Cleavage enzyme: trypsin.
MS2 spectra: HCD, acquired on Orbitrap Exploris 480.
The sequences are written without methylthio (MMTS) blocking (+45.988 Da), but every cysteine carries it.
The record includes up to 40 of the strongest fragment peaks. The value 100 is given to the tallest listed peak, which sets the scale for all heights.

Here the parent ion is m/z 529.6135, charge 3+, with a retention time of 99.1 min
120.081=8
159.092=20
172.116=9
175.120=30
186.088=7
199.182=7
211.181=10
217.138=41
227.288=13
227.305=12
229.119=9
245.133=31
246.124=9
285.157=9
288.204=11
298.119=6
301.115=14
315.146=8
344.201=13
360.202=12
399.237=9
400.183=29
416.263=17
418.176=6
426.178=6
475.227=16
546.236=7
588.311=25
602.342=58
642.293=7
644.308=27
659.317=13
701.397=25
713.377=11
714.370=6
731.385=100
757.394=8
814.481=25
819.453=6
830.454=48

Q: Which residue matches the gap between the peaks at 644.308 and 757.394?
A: The gap amounts to 113.086; the matching residue is leucine or isoleucine (L/I) at residue mass 113.084.

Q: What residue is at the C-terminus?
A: The residue is arginine (R).

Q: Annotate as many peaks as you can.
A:
159.09,imm(W)
175.12,y1
186.09,internal-GQ
217.14,a2
229.12,internal-DL
245.13,b2
285.16,internal-VGQ
288.20,y2
301.12,internal-GQD
315.15,internal-WQ
344.20,b3
399.24,y3-NH3
400.18,internal-VGQD
416.26,y3
602.34,y4
644.31,b6
713.38,y5-H2O
731.39,y5
757.39,b7
830.45,y6

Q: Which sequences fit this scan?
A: {"MIVGQDLVEWQIR": "90%"}

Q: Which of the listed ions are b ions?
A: b2, b3, b6 and b7.

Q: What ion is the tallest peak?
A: The signal at m/z 731.385 corresponds to y5, namely the last 5 residues (EWQIR), charge 1+.

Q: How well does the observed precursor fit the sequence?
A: Taking 529.6168 as the calculated m/z, the error equals -6.3 ppm.